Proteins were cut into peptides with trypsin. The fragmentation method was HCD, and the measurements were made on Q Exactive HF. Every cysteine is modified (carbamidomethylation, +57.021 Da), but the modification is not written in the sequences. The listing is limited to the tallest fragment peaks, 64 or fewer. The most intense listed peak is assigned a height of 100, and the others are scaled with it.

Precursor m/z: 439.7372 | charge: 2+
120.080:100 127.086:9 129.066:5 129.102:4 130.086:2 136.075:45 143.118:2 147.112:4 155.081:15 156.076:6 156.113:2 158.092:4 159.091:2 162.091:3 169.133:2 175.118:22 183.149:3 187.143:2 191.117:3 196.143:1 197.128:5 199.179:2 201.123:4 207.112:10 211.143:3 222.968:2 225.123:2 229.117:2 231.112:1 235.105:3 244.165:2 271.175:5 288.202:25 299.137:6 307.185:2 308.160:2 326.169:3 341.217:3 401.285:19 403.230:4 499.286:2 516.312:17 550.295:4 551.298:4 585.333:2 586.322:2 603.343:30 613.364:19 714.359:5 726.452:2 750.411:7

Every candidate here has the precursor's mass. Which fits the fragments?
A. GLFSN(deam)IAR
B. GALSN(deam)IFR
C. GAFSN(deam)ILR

The answer is C, GAFSN(deam)ILR. b and y ions matched in the spectrum: 1 for A, 4 for B and 7 for C.

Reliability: 99%
Explained peaks:
  120.080 imm(F)
  129.066 b2
  158.092 y1-17
  175.118 y1
  201.123 internal-N(deam)I-28
  207.112 internal-FS-28
  229.117 internal-N(deam)I
  235.105 internal-FS
  271.175 y2-17
  288.202 y2
  401.285 y3
  499.286 y4-17
  516.312 y4
  585.333 y5-18
  586.322 y5-17
  603.343 y5
  750.411 y6